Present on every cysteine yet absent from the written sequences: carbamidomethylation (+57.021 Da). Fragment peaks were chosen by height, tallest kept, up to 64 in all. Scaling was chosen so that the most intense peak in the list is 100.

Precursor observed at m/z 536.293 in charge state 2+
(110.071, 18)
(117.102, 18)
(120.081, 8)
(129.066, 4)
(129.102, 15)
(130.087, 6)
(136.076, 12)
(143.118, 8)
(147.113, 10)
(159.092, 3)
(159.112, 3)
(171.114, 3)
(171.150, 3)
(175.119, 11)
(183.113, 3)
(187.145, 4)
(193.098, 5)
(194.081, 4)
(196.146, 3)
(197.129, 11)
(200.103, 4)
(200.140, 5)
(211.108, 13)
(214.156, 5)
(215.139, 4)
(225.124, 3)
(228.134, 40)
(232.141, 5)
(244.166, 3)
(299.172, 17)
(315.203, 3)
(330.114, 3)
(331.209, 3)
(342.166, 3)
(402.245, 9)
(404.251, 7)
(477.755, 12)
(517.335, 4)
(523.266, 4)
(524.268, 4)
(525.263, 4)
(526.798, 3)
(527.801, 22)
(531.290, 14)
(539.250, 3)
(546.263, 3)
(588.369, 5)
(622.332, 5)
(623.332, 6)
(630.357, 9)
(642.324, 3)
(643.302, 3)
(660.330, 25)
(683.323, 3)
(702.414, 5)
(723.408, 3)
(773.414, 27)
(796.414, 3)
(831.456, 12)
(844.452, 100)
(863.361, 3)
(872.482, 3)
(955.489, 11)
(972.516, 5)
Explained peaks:
y1 +R: 175.119
y2 +G: 232.141
y3 +V: 331.209
y4 +A: 402.245
y5 +E: 531.290
y6 +E: 660.330
y7 +L: 773.414
y8 +A: 844.452
y9 +Q: 972.516
b2 +VQ: 228.134
b3 +A: 299.172
y6-H2O: 642.324
y6-NH3: 643.302
y9-NH3: 955.489
y9-H2O(2+): 477.755
b2-NH3: 211.108
b5-NH3: 524.268
a2: 200.140
int AV-CO: 143.118
int AV: 171.114
int QA: 200.103
Putative peptide: VQALEEAVGR
Reliability: high, 99%
Intensity explained: 55%
Observed mass: 1070.571 Da

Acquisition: This one is from Scophthalmus maximus. Sample conditions: material: liver lipid droplets; time: 48 hours post-injection; treatment: PBS injection (control). The digesting enzyme was trypsin. For these measurements the instrument was Q Exactive HF and fragmentation was done by HCD.